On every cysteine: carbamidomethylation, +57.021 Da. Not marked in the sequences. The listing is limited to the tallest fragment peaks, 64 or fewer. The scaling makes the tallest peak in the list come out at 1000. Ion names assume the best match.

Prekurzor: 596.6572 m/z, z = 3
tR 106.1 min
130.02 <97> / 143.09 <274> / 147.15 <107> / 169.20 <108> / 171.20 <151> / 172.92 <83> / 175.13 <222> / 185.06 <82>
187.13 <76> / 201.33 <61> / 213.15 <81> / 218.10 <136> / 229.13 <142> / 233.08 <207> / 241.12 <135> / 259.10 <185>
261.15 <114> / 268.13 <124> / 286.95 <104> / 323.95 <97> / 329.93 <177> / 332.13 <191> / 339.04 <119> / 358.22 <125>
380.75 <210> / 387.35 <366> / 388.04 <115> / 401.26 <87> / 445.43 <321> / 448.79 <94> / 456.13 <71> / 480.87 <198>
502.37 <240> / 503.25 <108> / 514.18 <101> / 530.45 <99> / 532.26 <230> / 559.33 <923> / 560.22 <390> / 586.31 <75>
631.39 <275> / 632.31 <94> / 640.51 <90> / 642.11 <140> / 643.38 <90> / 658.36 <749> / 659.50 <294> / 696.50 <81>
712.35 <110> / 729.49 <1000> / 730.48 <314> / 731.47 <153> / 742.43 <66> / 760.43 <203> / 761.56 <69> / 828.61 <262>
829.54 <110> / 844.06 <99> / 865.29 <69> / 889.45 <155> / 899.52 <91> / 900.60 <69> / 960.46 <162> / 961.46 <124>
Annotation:
- 175.13: y(1) +R
- 387.35: y(3) +LV
- 502.37: y(4) +D
- 559.33: y(5) +G
- 658.36: y(6) +V
- 329.93: y(6)^2+
- 729.49: y(7) +A
- 828.61: y(8) +V
- 899.52: y(9) +A
- 261.15: b(2) +M(ox)L
- 332.13: b(3) +A
- 532.26: b(5) +SL
- 631.39: b(6) +V
- 760.43: b(7) +E
- 889.45: b(8) +E
- 445.43: b(8)^2+
- 960.46: b(9) +A
- 480.87: b(9)^2+
- 530.45: b(10)^2+ +V
- 742.43: b(7)-18
- 233.08: a(2)
- 503.25: y(4) isotope
- 560.22: y(5) isotope
- 632.31: b(6) isotope
- 659.50: y(6) isotope
- 730.48: y(7) isotope
- 761.56: b(7) isotope
- 829.54: y(8) isotope
- 961.46: b(9) isotope
Putative IDs:
* M(ox)LASLVEEAVAVGDLVR, 0.99
PTMs: oxidation on M1
Theoretical neutral mass: 1786.9499 Da
Source protein: Trk system potassium uptake protein TrkA (MSMEG_2769, A0QW13)
Protein's organism: Mycolicibacterium smegmatis
Residues the ladder does not order: M1-L2, S4-L5, L15-V16

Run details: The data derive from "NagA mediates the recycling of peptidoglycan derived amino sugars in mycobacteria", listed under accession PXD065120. The analysed material came from Mycolicibacterium smegmatis. The sample: material: whole cells; medium: Middlebrook 7H9; time: mid-exponential phase (OD600 0.8); genotype: nagA deletion mutant. Proteolysis was carried out with trypsin. The mass spectrometer used for acquisition was Orbitrap Fusion. Fragment masses are of low resolution, good to about 0.5 m/z.